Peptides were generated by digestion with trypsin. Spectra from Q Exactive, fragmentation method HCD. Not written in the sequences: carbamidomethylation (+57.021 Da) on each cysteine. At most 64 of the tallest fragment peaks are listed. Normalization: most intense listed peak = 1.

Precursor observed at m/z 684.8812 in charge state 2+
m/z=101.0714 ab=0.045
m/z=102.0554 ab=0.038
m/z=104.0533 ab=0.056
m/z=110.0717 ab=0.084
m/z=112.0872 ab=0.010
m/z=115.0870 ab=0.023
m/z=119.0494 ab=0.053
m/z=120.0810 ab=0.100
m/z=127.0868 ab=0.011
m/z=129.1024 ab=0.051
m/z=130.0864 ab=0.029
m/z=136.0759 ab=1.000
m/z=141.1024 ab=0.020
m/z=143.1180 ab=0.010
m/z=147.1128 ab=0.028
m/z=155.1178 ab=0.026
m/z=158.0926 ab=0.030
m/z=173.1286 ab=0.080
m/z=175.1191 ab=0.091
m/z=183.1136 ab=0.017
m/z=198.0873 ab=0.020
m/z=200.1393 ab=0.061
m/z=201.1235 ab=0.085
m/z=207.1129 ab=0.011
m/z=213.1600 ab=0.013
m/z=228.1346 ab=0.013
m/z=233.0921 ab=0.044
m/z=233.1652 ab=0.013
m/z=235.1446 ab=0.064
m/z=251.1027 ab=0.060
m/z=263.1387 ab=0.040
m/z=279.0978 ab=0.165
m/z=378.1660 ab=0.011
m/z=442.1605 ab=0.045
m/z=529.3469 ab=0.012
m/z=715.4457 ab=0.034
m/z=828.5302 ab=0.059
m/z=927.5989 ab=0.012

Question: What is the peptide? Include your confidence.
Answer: {"YDYVLSVLQLR": 0.99}

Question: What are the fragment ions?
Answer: {"imm Y": 136.0759, "b2": 279.0978, "y1": 175.1191, "int(LS)": 201.1235, "int(LS-28)": 173.1286, "int(YV-28)": 235.1446, "a2": 251.1027, "y7": 828.5302, "imm Q": 101.0714, "b3": 442.1605, "int(YV)": 263.1387, "y6": 715.4457, "y1-17": 158.0926, "int(LS-18)": 183.1136, "int(VL)": 213.1600, "y4": 529.3469, "y8": 927.5989, "int(DYV)": 378.1660, "imm R-17": 112.0872}

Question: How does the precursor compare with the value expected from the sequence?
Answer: Expected m/z 684.8797; deviation +2.2 ppm.

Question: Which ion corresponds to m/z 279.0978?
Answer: m/z 279.0978, ion b2, the first 2 residues (YD), charge 1+.

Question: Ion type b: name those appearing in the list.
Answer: b2 and b3.